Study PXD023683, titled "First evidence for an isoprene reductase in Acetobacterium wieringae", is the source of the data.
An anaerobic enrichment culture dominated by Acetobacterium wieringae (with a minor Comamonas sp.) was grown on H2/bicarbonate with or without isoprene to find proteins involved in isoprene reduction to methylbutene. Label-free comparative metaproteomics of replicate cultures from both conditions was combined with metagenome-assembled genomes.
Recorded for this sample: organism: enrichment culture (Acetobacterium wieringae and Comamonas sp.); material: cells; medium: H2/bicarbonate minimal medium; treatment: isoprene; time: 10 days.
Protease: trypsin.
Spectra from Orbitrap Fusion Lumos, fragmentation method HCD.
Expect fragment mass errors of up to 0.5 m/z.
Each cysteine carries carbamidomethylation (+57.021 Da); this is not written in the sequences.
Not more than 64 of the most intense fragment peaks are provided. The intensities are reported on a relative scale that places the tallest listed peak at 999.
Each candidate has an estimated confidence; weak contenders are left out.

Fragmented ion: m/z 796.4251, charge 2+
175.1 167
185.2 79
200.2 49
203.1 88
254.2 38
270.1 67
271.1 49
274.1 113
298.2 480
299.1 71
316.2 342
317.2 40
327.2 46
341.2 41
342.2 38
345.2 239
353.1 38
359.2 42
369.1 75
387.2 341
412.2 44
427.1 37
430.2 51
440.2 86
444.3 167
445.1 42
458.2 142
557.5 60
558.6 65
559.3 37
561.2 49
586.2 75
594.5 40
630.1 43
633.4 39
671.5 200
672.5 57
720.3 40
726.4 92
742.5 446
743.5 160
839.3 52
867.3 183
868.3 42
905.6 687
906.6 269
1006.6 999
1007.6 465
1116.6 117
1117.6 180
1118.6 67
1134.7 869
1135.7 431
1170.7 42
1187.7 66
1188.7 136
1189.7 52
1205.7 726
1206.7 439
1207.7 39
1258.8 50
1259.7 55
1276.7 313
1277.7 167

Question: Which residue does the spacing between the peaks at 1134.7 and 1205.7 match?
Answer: The interval measures 71.0 and matches alanine (A), residue mass 71.0.

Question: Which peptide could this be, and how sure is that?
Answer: DSLAAQTYANIVAVR (almost certain)

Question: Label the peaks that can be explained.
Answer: 274.1 = y2; 345.2 = y3; 444.3 = y4; 557.5 = y5; 671.5 = y6; 742.5 = y7; 905.6 = y8; 1006.6 = y9; 1134.7 = y10; 1205.7 = y11; 1276.7 = y12; 203.1 = b2; 316.2 = b3; 387.2 = b4; 458.2 = b5; 586.2 = b6; 327.2 = y3-H2O; 1116.6 = y10-H2O; 1117.6 = y10-NH3; 1187.7 = y11-H2O; 1188.7 = y11-NH3; 1258.8 = y12-H2O; 1259.7 = y12-NH3; 185.2 = b2-H2O; 298.2 = b3-H2O; 369.1 = b4-H2O; 440.2 = b5-H2O; 359.2 = a4; 430.2 = a5; 175.1 = y1 or a2; 672.5 = y6 iso1; 743.5 = y7 iso1; 906.6 = y8 iso1; 1007.6 = y9 iso1; 1118.6 = y10-NH3 iso1; 1135.7 = y10 iso1; 1189.7 = y11-NH3 iso1; 1206.7 = y11 iso1; 1277.7 = y12 iso1

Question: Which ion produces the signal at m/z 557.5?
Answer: m/z 557.5 corresponds to y5, i.e. the last 5 residues (IVAVR), charge 1+.

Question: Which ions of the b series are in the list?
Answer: b2, b3, b4, b5 and b6.